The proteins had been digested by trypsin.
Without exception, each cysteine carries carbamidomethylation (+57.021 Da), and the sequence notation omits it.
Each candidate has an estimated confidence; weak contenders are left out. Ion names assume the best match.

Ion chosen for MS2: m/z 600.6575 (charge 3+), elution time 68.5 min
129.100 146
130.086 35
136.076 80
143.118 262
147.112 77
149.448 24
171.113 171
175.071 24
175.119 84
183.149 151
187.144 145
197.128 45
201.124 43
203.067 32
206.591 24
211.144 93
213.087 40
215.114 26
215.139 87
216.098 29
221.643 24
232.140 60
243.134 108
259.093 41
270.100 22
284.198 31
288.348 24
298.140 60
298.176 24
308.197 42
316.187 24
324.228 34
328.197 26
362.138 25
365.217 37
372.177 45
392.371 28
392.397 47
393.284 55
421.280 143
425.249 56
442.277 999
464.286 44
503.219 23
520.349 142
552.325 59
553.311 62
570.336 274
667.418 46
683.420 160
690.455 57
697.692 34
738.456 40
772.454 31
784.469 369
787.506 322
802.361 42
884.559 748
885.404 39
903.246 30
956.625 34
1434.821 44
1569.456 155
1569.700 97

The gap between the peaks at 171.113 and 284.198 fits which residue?
gap=113.085; residue=leucine or isoleucine (L/I); residue mass=113.084

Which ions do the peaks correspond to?
175.119 is y1, 232.140 is y2, 442.277 is y4, 221.643 is y4²⁺, 570.336 is y5, 683.420 is y6, 784.469 is y7, 171.113 is b2, 284.198 is b3, 802.361 is b7, 215.114 is y2-NH3, 328.197 is y3-NH3, 425.249 is y4-NH3, 553.311 is y5-NH3, 885.404 is b8-H2O, 143.118 is a2, 183.149 is PI-CO internal, 187.144 is TI-CO internal, 197.128 is TI-H2O internal, 211.144 is PI internal, 215.139 is TI internal, 243.134 is LE internal, 259.093 is EE internal, 298.176 is TIT-H2O internal, 316.187 is TIT internal, 362.138 is MET internal, 372.177 is LEE internal, 503.219 is LEEM internal

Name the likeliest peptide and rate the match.
AVLEEMETITLQPIGR 99%
Likely interfering peptide: DSIPPLIVFAK (2+, m/z 600.36): 147.112 is y1, 203.067 is b2, 365.217 is y3, 464.286 is y4, 690.455 is y6, 787.506 is y7, 884.559 is y8